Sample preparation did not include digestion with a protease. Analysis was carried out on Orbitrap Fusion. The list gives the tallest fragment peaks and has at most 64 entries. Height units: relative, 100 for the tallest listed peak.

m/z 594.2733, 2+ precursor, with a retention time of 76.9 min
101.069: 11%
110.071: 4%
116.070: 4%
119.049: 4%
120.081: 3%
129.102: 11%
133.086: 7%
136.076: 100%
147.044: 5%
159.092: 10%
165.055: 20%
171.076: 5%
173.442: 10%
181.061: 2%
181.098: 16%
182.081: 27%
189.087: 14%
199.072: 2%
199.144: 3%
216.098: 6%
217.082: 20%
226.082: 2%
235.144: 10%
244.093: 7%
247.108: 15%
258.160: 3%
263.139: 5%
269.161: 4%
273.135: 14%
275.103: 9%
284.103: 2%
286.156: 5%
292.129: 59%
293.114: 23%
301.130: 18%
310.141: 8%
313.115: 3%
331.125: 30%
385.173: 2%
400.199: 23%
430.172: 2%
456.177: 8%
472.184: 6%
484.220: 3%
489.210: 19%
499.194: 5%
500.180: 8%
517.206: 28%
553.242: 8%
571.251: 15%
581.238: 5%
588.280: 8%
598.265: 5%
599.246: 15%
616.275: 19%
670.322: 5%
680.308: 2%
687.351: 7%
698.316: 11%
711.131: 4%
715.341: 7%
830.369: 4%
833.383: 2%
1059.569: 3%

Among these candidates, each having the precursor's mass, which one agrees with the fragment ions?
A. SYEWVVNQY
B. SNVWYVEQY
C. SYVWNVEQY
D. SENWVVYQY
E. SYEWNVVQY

D fits best. Count the b and y ions that match: 2 for A, 2 for B, 2 for C, 7 for D and 2 for E.

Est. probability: 99%
Fragment ions: 136.076: imm. Y; 159.092: imm. W; 182.081: y1; 189.087: a2; 199.072: b2-H2O; 199.144: VV internal; 216.098: EN-CO internal; 217.082: b2; 226.082: EN-H2O internal; 235.144: VY-CO internal; 244.093: EN internal; 258.160: WV-CO internal; 263.139: VY internal; 273.135: NW-CO internal; 286.156: WV internal; 292.129: y2-H2O; 293.114: y2-NH3; 301.130: NW internal; 310.141: y2; 313.115: b3-H2O; 331.125: b3; 400.199: NWV internal; 430.172: ENW internal; 456.177: y3-NH3; 489.210: a4; 499.194: b4-H2O; 500.180: b4-NH3; 517.206: b4; 588.280: a5; 598.265: b5-H2O; 599.246: b5-NH3; 616.275: b5; 687.351: a6; 698.316: b6-NH3; 715.341: b6